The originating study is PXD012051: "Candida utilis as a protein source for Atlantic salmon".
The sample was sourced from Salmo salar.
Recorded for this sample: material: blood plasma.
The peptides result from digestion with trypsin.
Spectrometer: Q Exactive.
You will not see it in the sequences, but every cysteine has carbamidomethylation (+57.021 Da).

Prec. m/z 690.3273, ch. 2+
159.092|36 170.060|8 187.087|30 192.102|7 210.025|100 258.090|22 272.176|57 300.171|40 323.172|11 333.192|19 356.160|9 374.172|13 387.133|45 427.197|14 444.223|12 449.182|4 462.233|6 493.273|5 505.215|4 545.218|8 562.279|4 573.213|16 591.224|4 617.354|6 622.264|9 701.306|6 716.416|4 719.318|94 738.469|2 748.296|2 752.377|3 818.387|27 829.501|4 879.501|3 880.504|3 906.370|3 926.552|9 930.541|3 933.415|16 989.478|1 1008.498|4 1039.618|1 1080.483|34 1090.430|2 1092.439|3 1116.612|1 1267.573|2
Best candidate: LWFDVPCEWK
Est. probability: 99%
Modified residues: only the fixed ones | Molecular formula: C67H90N14O16S | Matched intensity: 62% | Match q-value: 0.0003 | Neutral mass: 1378.640 Da
Interpreted peaks: immonium W (159.092) | int PC (258.090) | a2 (272.176) | b2 (300.171) | y2 (333.192) | int PCE (387.133) | y3-H2O (444.223) | int WFD (449.182) | y3 (462.233) | int PCEW (573.213) | y4 (622.264) | y5-H2O (701.306) | y5 (719.318) | y6 (818.387) | y7 (933.415) | y8 (1080.483)